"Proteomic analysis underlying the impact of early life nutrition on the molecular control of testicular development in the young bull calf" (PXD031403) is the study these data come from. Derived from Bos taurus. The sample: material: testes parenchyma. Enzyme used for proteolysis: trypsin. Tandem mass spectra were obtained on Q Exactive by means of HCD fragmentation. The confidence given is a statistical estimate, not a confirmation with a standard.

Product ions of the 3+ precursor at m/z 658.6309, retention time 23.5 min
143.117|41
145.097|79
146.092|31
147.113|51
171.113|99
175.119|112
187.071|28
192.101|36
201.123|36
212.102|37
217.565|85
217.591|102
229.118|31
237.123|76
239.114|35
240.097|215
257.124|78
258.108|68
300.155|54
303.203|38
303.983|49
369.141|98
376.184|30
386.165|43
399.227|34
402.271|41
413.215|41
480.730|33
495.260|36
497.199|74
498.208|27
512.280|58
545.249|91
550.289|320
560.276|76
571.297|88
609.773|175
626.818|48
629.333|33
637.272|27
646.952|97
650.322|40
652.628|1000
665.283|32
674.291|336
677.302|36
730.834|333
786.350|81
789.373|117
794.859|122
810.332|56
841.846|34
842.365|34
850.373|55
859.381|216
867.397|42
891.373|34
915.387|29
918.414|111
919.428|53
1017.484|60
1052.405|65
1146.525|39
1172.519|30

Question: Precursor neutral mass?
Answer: First m/z − 1.00728, then × 3: 1972.871 Da.

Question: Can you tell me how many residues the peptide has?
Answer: 16 amino acid residues.

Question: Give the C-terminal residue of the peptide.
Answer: Residue: arginine (R).

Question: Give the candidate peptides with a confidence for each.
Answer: QQEQLEEEREDAAQDR
Confidence in the match: 99%

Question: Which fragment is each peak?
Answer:
175.12,y1
187.07,DA internal
239.11,b2-H2O
240.10,b2-NH3
257.12,b2
258.11,QE internal
369.14,b3-NH3
386.17,b3
480.73,y8(2+)
497.20,b4-NH3
545.25,y9(2+)
560.28,y5
609.77,y10(2+)
652.63,p-H2O(3+)
665.28,y11-H2O(2+)
674.29,y11(2+)
730.83,y12(2+)
794.86,y13(2+)
850.37,y14-H2O(2+)
859.38,y14(2+)
867.40,b7-H2O
891.37,b15-H2O(2+)
Further peaks fit a co-eluting peptide: VAEVEGEQVDNK, charge 2, m/z 658.82; its peaks: y1 147.11, b2 171.11, b3 300.16, y3 376.18, y7 789.37, y8 918.41, y9 1017.48, y10 1146.53